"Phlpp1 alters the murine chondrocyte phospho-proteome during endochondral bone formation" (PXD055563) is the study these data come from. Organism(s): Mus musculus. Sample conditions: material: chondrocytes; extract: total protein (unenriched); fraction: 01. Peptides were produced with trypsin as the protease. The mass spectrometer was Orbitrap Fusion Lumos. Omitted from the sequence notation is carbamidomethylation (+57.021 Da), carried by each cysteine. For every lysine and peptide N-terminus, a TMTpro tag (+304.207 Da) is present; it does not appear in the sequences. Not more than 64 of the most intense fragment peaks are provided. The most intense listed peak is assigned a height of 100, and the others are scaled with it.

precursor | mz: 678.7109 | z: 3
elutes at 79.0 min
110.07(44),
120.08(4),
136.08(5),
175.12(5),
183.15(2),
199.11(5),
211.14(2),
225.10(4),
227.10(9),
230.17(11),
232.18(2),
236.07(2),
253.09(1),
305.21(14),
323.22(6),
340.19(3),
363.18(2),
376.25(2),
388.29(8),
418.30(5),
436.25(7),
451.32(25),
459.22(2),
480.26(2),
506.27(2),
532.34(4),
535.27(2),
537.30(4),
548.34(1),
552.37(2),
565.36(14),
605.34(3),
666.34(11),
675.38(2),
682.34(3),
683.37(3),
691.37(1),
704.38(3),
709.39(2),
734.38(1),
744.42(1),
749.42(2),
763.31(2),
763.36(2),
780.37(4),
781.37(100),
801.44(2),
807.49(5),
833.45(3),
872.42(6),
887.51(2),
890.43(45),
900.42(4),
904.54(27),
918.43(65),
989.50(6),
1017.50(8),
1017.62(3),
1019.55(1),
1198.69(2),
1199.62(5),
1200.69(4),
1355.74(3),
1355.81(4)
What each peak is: {"110.07": "immonium H", "183.15": "internal LP-CO", "199.11": "internal PE-CO", "211.14": "internal LP", "225.10": "internal DH-CO", "227.10": "internal PE", "253.09": "internal DH", "305.21": "tag ion", "340.19": "internal LPE", "436.25": "b1", "451.32": "y1", "537.30": "b2", "548.34": "y2-NH3", "565.36": "y2", "666.34": "b3", "749.42": "y10^2+", "763.36": "b4-H2O", "781.37": "b4", "807.49": "y4", "887.51": "y5-NH3", "890.43": "a5", "900.42": "b5-H2O", "904.54": "y5", "918.43": "b5", "989.50": "a6", "1017.50": "b6", "1017.62": "y6"}
Possible sequences:
#1 MTEDHVLPELNK	firm
Theoretical neutral mass: 2033.1113 Da | Precursor error: -0.2 ppm | Backbone bonds with an ion: 10 of 11 | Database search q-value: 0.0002 | Protein match: Anaphase-promoting complex subunit 4 (Anapc4, Q91W96) | Residues: 428-439 | Organism: Mus musculus | Measured neutral mass: 2033.111 Da | Residues whose order the peaks leave open: E9-L10